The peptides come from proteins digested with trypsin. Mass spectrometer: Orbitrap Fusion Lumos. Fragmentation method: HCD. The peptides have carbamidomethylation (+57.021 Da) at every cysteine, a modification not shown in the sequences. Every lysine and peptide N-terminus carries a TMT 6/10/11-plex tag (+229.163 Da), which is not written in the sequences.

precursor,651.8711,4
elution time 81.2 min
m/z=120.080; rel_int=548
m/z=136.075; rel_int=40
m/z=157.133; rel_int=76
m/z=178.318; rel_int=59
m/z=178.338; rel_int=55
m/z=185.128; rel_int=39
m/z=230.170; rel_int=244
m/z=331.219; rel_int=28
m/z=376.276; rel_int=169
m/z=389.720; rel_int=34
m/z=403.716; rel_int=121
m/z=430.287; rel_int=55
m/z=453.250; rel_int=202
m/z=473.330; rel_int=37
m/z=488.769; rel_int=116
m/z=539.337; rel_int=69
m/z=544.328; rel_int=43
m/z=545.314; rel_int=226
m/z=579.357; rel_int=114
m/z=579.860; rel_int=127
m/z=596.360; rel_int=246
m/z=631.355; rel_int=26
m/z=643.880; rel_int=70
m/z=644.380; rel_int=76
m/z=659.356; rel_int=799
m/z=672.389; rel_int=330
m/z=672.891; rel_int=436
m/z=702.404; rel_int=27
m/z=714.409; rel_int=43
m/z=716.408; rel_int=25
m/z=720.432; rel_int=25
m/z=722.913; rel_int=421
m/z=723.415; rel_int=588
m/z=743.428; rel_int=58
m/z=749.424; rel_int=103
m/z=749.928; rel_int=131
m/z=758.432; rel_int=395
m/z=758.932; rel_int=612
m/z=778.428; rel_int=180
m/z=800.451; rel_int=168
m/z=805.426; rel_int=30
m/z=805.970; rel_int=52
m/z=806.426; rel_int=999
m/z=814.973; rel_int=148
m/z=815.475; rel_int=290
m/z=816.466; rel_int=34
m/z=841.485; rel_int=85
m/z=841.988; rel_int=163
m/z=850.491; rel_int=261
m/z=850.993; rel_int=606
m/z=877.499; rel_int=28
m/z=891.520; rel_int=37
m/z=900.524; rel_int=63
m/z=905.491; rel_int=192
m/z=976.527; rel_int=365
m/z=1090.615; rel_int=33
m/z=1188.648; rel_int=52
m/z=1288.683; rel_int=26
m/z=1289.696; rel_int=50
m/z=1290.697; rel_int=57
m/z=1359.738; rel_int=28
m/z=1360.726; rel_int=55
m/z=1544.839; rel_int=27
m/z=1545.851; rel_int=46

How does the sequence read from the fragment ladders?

The precursor at m/z 651.8711 with charge 4+ has a neutral mass of 2603.455 Da.

Reading from the C-terminal end, the y series starts at water plus a proton (19.018):
y1 376.276: +357.258 = K(+229.16)
y2 539.337: +163.061 = Y
y3 596.360: +57.023 = G
y4 743.428: +147.068 = F
y5 800.451: +57.023 = G
From the last y ion up to MH+: 1804.01 = a gap (residues unknown)

Start at 1.007 (a proton) and follow the b series from the N-terminus:
b1 331.219: +330.212 = T with the terminal +229.16
b2 430.287: +99.068 = V
b3 545.314: +115.027 = D
b4 659.356: +114.042 = N
b5 806.426: +147.070 = F
b6 905.491: +99.065 = V
b7 976.527: +71.036 = A

Joining the ladders at b 976.527 and y 800.451: 828.49 = a gap (residues unknown)

What the steps support is TVDNFVA<828.49>GFGYK; they leave the rest open.

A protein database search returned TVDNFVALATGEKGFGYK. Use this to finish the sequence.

Gap 828.49 -> LATGEK(tmt) (828.491)
Peptide mass: 2603.457 Da (calculated).

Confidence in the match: near certain, 99%
What each peak is: F immonium = 120.080, Y immonium = 136.075, int. AL-28 = 157.133, int. AL = 185.128, whole tag = 230.170, b1 = 331.219, y1 = 376.276, b2 = 430.287, y2 = 539.337, int. GEK = 544.328, b3 = 545.314, y6(2+) = 579.357, y6(2+) 13C = 579.860, y3 = 596.360, y7(2+) = 643.880, y7(2+) 13C = 644.380, b4 = 659.356, y8(2+) = 672.389, y8(2+) 13C = 672.891, y9(2+) = 722.913, y9(2+) 13C = 723.415, y4 = 743.428, y10-18(2+) = 749.424, y10-18(2+) 13C = 749.928, y10(2+) = 758.432, y10(2+) 13C = 758.932, a5 = 778.428, y5 = 800.451, y11-18(2+) = 805.970, b5 = 806.426, y11(2+) = 814.973, y11(2+) 13C = 815.475, y12-18(2+) = 841.485, y12-17(2+) = 841.988, y12(2+) = 850.491, a6 = 877.499, y13-17(2+) = 891.520, b6 = 905.491, b7 = 976.527